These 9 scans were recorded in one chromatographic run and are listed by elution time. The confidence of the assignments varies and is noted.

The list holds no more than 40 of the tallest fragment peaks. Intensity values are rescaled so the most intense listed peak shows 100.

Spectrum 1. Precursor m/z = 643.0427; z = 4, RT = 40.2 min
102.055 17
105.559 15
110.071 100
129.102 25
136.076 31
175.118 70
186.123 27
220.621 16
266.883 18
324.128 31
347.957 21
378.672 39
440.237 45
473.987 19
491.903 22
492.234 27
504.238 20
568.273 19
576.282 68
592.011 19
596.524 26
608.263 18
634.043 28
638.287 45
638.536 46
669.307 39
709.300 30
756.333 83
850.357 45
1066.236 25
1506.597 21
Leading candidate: EGHELEGDDLHNAPAGGISNDHQR isolated at M+1 (90%)
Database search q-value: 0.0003
Assigned peaks:
110.07	imm(H)
756.33	y6
175.12	y1
576.28	y11^2+
638.54	precursor-NH3^4+
638.29	precursor-H2O^4+
440.24	y3
850.36	b17^2+
378.67	y6^2+
669.31	y5
324.13	b3
709.30	b13^2+
492.23	y9^2+
491.90	y14^3+
102.06	a1
220.62	y3^2+

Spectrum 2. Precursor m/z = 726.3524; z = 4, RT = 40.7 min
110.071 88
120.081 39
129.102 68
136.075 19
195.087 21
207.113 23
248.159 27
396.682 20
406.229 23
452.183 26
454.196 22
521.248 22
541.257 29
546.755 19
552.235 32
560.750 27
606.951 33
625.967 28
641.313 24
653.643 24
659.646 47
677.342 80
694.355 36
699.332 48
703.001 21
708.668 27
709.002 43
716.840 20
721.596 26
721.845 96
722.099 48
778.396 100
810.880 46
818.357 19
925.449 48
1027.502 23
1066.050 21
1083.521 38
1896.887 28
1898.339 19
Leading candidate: HGEQKPDDNVKEKDPTGTFTGVDSATK isolated at M+1 (99%)
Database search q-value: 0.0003; Species: Marchantia polymorpha
Assigned peaks:
778.40	y8
721.85	precursor-NH3^4+
110.07	imm(H)
677.34	b6
129.10	y1-H2O
925.45	y9
722.10	precursor-NH3^4+ isotope
659.65	b18^3+
810.88	b14^2+
709.00	b19^3+ isotope
120.08	imm(F)
1083.52	y11
606.95	b16^3+
552.24	b10-NH3^2+
625.97	b17^3+
708.67	b19^3+
248.16	y2
560.75	b10^2+
721.60	precursor-H2O^4+
452.18	b4
641.31	y13^2+
406.23	y4
454.20	b8^2+
521.25	y5
195.09	b2
396.68	b7^2+

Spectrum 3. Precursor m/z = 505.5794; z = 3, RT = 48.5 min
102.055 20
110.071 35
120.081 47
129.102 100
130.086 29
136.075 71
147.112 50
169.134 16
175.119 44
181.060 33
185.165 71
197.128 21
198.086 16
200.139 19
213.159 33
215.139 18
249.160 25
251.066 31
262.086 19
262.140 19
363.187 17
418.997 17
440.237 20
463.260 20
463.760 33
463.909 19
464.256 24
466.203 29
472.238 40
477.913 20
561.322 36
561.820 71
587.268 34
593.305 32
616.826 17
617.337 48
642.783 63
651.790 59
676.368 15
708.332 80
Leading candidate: VLEIEPEQVHQR with a calcium ion in place of two protons (+37.947 Da) (unlocalised) (90%)
Species: Marchantia polymorpha
Assigned peaks:
708.33	y11^2+
185.17	a2
642.78	y10-H2O^2+
651.79	y10^2+
175.12	y1
110.07	imm(H)
587.27	y9^2+
213.16	b2
466.20	y7^2+
102.06	imm(E)
440.24	y3

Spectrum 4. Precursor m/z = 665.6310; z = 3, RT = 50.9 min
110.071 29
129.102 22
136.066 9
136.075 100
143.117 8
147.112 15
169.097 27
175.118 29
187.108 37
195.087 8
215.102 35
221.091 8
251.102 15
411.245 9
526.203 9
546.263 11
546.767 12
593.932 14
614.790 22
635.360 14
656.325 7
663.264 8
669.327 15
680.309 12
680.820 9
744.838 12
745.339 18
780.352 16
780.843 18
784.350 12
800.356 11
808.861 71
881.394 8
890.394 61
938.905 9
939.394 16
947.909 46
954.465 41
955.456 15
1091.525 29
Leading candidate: VDYGAEMHHGIDEEVHR isolated at M+1 (99%)
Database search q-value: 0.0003
Assigned peaks:
136.08	imm(Y)
808.86	y14^2+
890.39	y15^2+
947.91	y16^2+
954.47	y8
187.11	a2
215.10	b2
175.12	y1
110.07	imm(H)
1091.53	y9
614.79	y10^2+
745.34	y12^2+ isotope
780.35	y13^2+
939.39	y16-NH3^2+
669.33	y5
593.93	y15^3+
680.31	y11^2+
784.35	y6
744.84	y12^2+
546.77	y9^2+ isotope
546.26	y9^2+
800.36	y14-NH3^2+
411.25	y3
938.91	y16-H2O^2+
221.09	internal-YG
881.39	y15-H2O^2+
195.09	internal-HG

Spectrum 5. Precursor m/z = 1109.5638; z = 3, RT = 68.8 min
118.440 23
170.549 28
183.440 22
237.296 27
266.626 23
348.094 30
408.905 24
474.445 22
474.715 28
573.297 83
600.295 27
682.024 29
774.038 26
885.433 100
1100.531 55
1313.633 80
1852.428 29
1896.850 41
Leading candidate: ATGAGLEWKPKPAVTSTANMGGVNTPSQPDSVR isolated at M+2 (60%)
Assigned peaks:
885.43	y8
573.30	y5
1313.63	y13
1100.53	y10
600.30	b7

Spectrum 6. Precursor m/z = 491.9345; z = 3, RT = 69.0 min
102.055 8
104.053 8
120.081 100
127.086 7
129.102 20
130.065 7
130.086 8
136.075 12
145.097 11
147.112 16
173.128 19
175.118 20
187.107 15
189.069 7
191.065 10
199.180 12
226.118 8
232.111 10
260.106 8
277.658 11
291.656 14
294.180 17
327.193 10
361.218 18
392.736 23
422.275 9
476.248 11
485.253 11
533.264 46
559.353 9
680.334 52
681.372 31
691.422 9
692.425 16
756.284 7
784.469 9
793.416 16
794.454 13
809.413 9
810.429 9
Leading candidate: C(cam)VKPPVIFGDVSR (99%)
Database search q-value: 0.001
Assigned peaks:
120.08	imm(F)
680.33	y6
533.26	y5
681.37	b6
175.12	y1
361.22	y3
294.18	internal-PPV
793.42	y7
187.11	internal-VS
291.66	b5^2+
794.45	b7
476.25	y4
485.25	b4
232.11	a2
422.28	internal-VKPP
260.11	b2

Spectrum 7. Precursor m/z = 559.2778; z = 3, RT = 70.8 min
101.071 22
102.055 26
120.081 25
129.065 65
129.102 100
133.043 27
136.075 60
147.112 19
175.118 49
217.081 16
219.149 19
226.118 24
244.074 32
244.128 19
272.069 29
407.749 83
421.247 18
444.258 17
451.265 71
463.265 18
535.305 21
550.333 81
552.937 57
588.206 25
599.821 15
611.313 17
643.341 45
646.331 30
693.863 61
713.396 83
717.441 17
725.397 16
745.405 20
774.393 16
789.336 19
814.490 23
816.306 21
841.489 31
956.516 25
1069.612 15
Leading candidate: QC(cam)TSELDKYVYLR isolated at M+1 (99%)
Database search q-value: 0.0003
Assigned peaks:
713.40	y5
550.33	y4
451.27	y3
693.86	y11^2+
136.08	imm(Y)
552.94	precursor-H2O^3+
175.12	y1
643.34	y10^2+
841.49	y6
272.07	b2-NH3
133.04	imm(C(cam))
102.06	imm(E)
956.52	y7
588.21	b5-H2O
101.07	a1
535.31	y8^2+
244.13	internal-DK
421.25	y6^2+
217.08	internal-SE
599.82	y9^2+

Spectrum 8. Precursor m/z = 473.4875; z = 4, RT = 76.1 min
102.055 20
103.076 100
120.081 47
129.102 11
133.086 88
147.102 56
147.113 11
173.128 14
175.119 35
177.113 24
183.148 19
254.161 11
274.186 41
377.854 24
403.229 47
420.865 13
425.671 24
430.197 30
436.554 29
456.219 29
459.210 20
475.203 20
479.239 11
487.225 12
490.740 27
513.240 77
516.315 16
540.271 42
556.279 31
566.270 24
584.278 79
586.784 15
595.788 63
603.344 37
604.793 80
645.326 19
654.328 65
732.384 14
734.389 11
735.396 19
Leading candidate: RPSDGAVEVPLESIEVR and a calcium ion in place of two protons (+37.947 Da), position not fixed by the fragments (90%)
Species: Marchantia polymorpha
Assigned peaks:
604.79	y10^2+
584.28	b6
513.24	b5
654.33	y11^2+
595.79	y10-H2O^2+
403.23	y3
274.19	y2
603.34	y5
175.12	y1
556.28	a6
456.22	b4
425.67	b8^2+
566.27	b6-H2O
475.20	b9^2+
459.21	internal-ESIE
102.06	imm(E)
645.33	y11-H2O^2+
516.32	y4
732.38	y6
254.16	b2

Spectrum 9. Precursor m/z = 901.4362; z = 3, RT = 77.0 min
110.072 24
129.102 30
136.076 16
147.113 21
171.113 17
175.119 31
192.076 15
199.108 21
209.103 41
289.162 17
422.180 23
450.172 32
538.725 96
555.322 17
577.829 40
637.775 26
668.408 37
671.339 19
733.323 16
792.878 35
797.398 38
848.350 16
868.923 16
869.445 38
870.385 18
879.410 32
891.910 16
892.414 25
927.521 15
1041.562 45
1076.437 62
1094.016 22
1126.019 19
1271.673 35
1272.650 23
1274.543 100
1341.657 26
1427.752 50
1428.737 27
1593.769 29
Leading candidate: RGDILLSTANLGSEPTPMDSNQDNR isolated at M+1 (90%)
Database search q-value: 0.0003
Assigned peaks:
1274.54	y11
538.73	y9^2+
1076.44	y9
1427.75	b14
1041.56	b10
577.83	b11^2+
668.41	b6
175.12	y1
637.78	y11^2+
199.11	internal-PT
555.32	b5
289.16	y2
171.11	internal-LG
733.32	y6
848.35	y7
927.52	b9

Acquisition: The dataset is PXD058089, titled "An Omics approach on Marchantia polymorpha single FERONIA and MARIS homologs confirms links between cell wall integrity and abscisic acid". Organism(s): Marchantia polymorpha. Recorded for this sample: run type: fraction series; material: thallus with rhizoids; pooled conditions: Tak-1, Tak-2, Mpfer-1, Mpmri-1; extract: strong cation exchange fractionation; fraction: SCX fraction 8. Protease used: trypsin. Fragmentation was carried out by HCD, with Q Exactive Plus as the instrument.